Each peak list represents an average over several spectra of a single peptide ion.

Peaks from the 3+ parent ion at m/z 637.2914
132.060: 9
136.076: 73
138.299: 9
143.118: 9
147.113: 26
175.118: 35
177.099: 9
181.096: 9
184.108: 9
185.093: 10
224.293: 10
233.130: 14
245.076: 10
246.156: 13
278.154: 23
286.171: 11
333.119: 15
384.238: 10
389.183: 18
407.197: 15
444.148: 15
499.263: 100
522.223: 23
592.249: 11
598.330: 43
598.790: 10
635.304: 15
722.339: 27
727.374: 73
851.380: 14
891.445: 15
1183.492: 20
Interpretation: RLNDVEY[+31.9898]HESIDEMK (very high)
Explained intensity: 75%
Cleavages seen: 11 of 14
Protein match: Bacterioferritin (bfr, P0ABD3)
Location: 39-53
Protein's organism: Escherichia coli
Order not shown by the fragments: R1-N3, Y7-H8
Annotated peaks:
147.113,y1
278.154,y2
407.197,y3
522.223,y4
635.304,y5
722.339,y6
851.380,y7
1183.492,y9
592.249,y9++
384.238,b3
499.263,b4
598.330,b5
727.374,b6
389.183,y3-H2O
184.108,b3-NH3++
245.076,internal-DE
333.119,internal-Y[+31.9898]H
136.076,Imm-Y

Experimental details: The material is from Escherichia coli. The data were collected using HCD fragmentation.